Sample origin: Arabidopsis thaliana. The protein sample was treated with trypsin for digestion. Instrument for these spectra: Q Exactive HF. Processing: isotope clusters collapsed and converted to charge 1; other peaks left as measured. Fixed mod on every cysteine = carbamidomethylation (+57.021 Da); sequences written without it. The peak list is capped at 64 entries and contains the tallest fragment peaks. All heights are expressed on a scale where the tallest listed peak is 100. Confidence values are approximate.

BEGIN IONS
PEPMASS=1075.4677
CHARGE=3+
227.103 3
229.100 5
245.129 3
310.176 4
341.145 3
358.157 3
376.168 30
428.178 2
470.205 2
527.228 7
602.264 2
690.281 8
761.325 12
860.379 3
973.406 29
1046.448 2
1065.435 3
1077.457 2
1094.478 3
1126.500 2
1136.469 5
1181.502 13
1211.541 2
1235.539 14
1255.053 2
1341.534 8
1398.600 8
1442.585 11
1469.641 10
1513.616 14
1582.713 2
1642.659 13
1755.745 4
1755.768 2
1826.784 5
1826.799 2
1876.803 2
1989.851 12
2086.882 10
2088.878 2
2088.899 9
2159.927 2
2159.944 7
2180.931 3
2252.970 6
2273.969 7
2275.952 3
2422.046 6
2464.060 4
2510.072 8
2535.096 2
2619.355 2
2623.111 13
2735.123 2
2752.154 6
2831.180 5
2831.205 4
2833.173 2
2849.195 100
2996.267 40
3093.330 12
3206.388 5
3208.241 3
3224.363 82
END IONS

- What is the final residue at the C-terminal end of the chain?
  Lysine [K].

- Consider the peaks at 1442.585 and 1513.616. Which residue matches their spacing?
  With a residue mass of 71.037, alanine (A) matches the gap of 71.031.

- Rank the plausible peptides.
    MPFPENSFDAVYAIEATCHAPDAYGCYK (confident)

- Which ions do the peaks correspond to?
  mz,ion
227.103,internal PE
229.100,b2
245.129,internal PF
310.176,y2
341.145,internal PEN
358.157,b3-H2O
376.168,b3
428.178,internal PENS
470.205,y3
527.228,y4
602.264,b5
690.281,y5
761.325,y6
973.406,y8
1065.435,b9
1126.500,b20 2+
1136.469,b10
1181.502,y10
1211.541,y21 2+
1235.539,b11
1255.053,y22 2+
1341.534,y11
1398.600,b12
1442.585,y12
1469.641,b13
1513.616,y13
1582.713,b14
1642.659,y14
1755.745,y15
1826.784,y16
1989.851,y17
2088.899,y18
2159.944,y19
2180.931,b19
2422.046,y21
2464.060,b22
2535.096,b23
2623.111,y23
2735.123,y24-NH3
2752.154,y24
2831.205,y25-H2O
2849.195,y25
2996.267,y26
3093.330,y27
3224.363,p

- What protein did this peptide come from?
  Cycloartenol-C-24-methyltransferase (SMT1, Q9LM02), residues 156 to 183; the same sequence is also encoded elsewhere (other genes: 2).

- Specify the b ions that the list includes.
  b2, b3, b5, b9, b10, b11, b12, b13, b14, b19, b20, b22 and b23.

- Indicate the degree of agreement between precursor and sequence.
  Computed m/z 1075.4648, giving +2.7 ppm error.